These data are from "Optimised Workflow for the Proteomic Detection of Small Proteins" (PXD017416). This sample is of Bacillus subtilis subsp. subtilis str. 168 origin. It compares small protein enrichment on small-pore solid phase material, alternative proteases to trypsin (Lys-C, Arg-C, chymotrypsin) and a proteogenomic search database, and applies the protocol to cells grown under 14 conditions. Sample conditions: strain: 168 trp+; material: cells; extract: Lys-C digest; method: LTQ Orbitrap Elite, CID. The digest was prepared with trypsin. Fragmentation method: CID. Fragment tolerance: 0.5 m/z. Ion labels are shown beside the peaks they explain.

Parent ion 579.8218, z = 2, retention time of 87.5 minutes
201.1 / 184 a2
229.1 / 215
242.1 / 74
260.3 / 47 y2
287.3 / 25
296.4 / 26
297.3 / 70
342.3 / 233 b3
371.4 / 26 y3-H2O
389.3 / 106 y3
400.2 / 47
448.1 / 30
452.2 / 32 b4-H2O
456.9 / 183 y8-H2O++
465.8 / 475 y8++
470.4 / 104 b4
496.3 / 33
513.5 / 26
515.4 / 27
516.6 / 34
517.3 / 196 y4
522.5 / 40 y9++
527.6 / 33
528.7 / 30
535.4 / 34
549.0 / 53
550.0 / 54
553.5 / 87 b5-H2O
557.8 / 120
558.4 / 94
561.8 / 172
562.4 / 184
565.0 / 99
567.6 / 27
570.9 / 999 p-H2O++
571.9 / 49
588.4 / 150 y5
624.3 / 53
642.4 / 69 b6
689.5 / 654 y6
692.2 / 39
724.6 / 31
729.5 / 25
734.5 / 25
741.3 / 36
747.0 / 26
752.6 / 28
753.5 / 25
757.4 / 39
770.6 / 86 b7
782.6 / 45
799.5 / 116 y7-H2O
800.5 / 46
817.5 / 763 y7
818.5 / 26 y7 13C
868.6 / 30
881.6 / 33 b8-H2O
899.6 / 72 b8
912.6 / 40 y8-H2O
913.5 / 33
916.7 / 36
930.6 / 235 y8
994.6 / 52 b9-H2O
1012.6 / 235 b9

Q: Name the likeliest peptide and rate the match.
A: DLLQTAQELK
Posterior probability: 0.99